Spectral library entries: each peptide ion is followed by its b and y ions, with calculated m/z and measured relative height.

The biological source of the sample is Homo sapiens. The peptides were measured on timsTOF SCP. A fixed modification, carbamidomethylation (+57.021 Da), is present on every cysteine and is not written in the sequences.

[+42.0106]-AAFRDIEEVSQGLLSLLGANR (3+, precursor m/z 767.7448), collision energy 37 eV
209.1139/64 = y4++ | 360.1990/34 = y3 | 417.2205/32 = y4
487.7325/63 = b8++ | 530.3045/55 = y5 | 580.7828/94 = b10++
614.8541/66 = y12++ | 643.3886/60 = y6 | 673.3228/100 = b12++
716.3726/44 = b6 | 730.4206/92 = y7 | 786.4069/64 = b14++
843.5047/58 = y8 | 845.4152/53 = b7 | 974.4578/66 = b8
1073.5262/67 = b9 | 1345.6383/49 = b12 | 1458.7223/36 = b13

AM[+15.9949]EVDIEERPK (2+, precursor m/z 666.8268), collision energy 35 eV
348.1224/25 = b3 | 447.1908/48 = b4 | 562.2177/47 = b5
658.3519/46 = y5 | 886.4629/71 = y7 | 933.3870/100 = b8
985.5313/37 = y8

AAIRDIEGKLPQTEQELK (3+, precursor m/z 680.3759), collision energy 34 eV
412.2667/66 = b4 | 477.7720/72 = b9++ | 486.7535/100 = y8++
517.2980/53 = y4 | 527.2936/36 = b5 | 534.3140/85 = b10++
543.2955/89 = y9++ | 582.8404/99 = b11++ | 640.3777/62 = b6
646.3406/49 = y5 | 646.8697/55 = b12++ | 747.3883/73 = y6
769.4203/62 = b7 | 825.9441/50 = b15++ | 826.4418/54 = b8
875.4469/56 = y7 | 890.4654/71 = b16++ | 954.5367/49 = b9
972.4996/45 = y8 | 1067.6207/44 = b10 | 1085.5837/16 = y9

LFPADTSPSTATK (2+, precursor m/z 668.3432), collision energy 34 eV
248.1605/86 = y2 | 261.1598/39 = b2 | 319.1976/56 = y3
420.2453/85 = y4 | 604.3301/100 = y6 | 645.3243/55 = b6
691.3621/60 = y7 | 792.4098/64 = y8 | 907.4367/66 = y9
978.4738/39 = y10 | 1075.5266/62 = y11

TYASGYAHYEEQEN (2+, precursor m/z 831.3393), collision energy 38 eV
262.1034/100 = y2 | 265.1183/56 = b2 | 336.1554/69 = b3
390.1619/82 = y3 | 423.1874/55 = b4 | 519.2045/37 = y4
643.2722/45 = b6 | 648.2471/53 = y5 | 714.3093/25 = b7
811.3104/38 = y6 | 851.3682/87 = b8 | 948.3694/48 = y7
1014.4316/26 = b9 | 1019.4065/53 = y8 | 1143.4741/45 = b10
1239.4913/44 = y10 | 1272.5167/38 = b11 | 1326.5233/30 = y11
1397.5604/42 = y12 | 1400.5753/5 = b12

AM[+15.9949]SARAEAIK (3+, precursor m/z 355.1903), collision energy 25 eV
260.1969/59 = y2 | 331.2340/100 = y3 | 344.2110/56 = y6++
367.1685/56 = b7++ | 379.7296/42 = y7++ | 423.2456/81 = y8++
460.2766/32 = y4 | 496.7633/73 = y9++ | 531.3137/38 = y5
533.2501/14 = b5 | 687.4148/38 = y6 | 733.3298/48 = b7
758.4519/66 = y7 | 845.4839/31 = y8

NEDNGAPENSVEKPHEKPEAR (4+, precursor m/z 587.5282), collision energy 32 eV
375.1987/58 = y3 | 472.2514/34 = y4 | 473.1627/83 = b4
600.3464/61 = y5 | 610.8228/81 = y10++ | 660.3569/92 = y11++
703.8730/76 = y12++ | 825.4157/71 = y14++ | 866.4479/33 = y7
873.9421/100 = y15++ | 963.5007/35 = y8 | 986.9534/55 = b18++
1220.6382/29 = y10

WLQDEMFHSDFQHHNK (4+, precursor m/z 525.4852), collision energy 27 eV
261.1557/41 = y2 | 268.1404/72 = y4++ | 300.1707/58 = b2
398.2146/30 = y3 | 405.7039/72 = y6++ | 463.2174/58 = y7++
506.7334/27 = y8++ | 535.2736/58 = y4 | 575.2629/36 = y9++
645.2664/55 = b10++ | 648.7971/38 = y10++ | 663.3322/26 = y5
672.2988/66 = b5 | 714.3173/50 = y11++ | 718.8006/38 = b11++
778.8386/22 = y12++ | 810.4006/37 = y6 | 836.3521/100 = y13++
900.3813/56 = y14++ | 925.4275/13 = y7 | 1012.4595/24 = y8
1149.5184/44 = y9

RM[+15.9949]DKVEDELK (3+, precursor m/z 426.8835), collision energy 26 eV
260.1969/85 = y2 | 323.6707/66 = b5++ | 388.1920/87 = b6++
389.2395/58 = y3 | 419.1707/91 = b3 | 445.7055/90 = b7++
504.2664/47 = y4 | 510.2267/89 = b8++ | 547.2657/58 = b4
633.3090/100 = y5 | 646.3341/7 = b5 | 732.3774/49 = y6
775.3767/50 = b6 | 1019.4462/13 = b8

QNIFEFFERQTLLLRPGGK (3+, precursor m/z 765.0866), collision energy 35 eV
627.3937/100 = y6 | 632.3038/45 = b5 | 740.4777/53 = y7
831.4779/77 = y14++ | 895.9992/67 = y15++ | 969.5334/45 = y16++